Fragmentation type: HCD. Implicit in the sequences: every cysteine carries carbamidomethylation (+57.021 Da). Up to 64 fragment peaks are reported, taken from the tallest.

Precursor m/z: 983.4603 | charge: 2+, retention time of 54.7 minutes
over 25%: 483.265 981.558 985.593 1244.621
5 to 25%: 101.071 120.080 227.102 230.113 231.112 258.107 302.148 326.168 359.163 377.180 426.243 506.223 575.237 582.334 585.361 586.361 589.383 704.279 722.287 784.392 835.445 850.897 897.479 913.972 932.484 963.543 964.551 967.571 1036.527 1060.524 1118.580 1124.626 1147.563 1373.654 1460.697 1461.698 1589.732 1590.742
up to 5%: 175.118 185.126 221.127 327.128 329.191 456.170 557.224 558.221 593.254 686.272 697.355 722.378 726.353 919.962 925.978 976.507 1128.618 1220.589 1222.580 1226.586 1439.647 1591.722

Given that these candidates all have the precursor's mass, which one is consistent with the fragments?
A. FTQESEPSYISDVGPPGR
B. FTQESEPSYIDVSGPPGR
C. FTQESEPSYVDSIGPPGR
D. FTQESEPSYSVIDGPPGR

The answer is A.

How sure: 99%
Labelled peaks:
mz,ion
101.071,immonium Q
120.080,immonium F
175.118,y1
221.127,a2
227.102,internal EP
230.113,internal TQ
231.112,b2-H2O
258.107,internal QE
329.191,y3
377.180,b3
426.243,y4
483.265,y5
506.223,b4
575.237,b5-H2O
582.334,y6
593.254,b5
697.355,y7
704.279,b6-H2O
722.287,b6
784.392,y8
850.897,y16-NH3 2+
897.479,y9
1060.524,y10
1147.563,y11
1244.621,y12
1373.654,y13
1460.697,y14
1461.698,y14 isotope
1589.732,y15
1590.742,y15 isotope